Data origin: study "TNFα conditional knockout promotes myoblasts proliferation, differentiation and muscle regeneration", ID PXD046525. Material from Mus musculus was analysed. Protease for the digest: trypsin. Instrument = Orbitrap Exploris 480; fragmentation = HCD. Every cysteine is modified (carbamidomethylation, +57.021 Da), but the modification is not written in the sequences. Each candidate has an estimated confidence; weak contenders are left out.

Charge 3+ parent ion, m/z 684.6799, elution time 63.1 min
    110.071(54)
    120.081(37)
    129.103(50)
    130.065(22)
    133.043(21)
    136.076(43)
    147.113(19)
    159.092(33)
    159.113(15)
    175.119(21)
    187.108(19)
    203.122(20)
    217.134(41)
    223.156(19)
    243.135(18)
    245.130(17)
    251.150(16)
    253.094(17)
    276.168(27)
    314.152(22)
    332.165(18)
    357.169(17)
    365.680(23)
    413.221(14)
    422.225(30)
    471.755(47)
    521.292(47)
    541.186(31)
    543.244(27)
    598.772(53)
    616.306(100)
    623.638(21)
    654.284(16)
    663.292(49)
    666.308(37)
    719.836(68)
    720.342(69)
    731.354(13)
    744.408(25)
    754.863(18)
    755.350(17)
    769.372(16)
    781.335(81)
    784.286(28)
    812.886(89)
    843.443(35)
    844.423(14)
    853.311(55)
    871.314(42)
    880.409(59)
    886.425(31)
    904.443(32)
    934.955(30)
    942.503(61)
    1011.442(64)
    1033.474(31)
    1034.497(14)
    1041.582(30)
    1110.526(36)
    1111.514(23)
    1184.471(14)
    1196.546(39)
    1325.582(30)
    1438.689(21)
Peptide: KYSHVDLVVMVDGFEGEK
Confidence: strong
Modified residues: none; Monoisotopic mass: 2051.0034 Da; Mass error: +7.1 ppm; Explained intensity: 37%; Bond coverage: 8 of 17; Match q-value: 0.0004; Species: Mus musculus; Residues whose order the peaks leave open: K1-D6, G13-E17
Ion assignments:
mz,ion
147.113,y1+ +K
666.308,y6+
781.335,y7+ +D
880.409,y8+ +V
1011.442,y9+ +M
1110.526,y10+ +V
365.680,b6++
843.443,b7+ +L
422.225,b7++
942.503,b8+ +V
471.755,b8++
1041.582,b9+ +V
521.292,b9++
129.103,y1-H2O+
357.169,b6-NH3++
413.221,b7-H2O++
110.071,H immonium
120.081,F immonium
136.076,Y immonium